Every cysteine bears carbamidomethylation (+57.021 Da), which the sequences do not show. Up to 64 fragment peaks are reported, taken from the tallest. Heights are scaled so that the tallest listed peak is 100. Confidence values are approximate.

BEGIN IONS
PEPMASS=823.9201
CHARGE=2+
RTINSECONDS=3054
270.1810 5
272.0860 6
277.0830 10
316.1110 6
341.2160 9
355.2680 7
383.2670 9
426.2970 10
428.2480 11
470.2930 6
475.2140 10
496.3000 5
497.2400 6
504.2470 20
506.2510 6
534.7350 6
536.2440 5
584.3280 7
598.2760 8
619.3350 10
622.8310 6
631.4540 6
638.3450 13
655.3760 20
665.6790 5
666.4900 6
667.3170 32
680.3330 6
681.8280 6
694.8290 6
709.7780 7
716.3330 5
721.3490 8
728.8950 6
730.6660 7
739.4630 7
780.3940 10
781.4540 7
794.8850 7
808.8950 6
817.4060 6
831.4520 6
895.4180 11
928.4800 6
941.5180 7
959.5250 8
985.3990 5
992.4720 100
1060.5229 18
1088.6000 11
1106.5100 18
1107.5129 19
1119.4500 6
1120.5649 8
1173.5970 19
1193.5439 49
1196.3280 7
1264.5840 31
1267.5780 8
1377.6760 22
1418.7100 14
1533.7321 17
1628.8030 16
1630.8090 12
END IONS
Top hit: IGVLASNPDLYSNQR, probability 99%
Elemental formula: C71H115N21O24 | Calculated mass: 1645.8424 Da | Matched intensity: 52% | Cleavages seen: 10 of 14 | Order taken from the database: G2-V3, S12-R15
Identified fragments:
270.1810 → b3
341.2160 → int. GVLA
355.2680 → a4
383.2670 → b4
504.2470 → y4
638.3450 → b7-NH3
655.3760 → b7
667.3170 → y5
680.3330 → y12-H2O^2
780.3940 → y6
895.4180 → y7
992.4720 → y8
1106.5100 → y9
1107.5129 → y9 M+1
1193.5439 → y10
1264.5840 → y11
1377.6760 → y12
1533.7321 → y14

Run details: The proteins were cleaved with trypsin. Instrument: timsTOF Pro.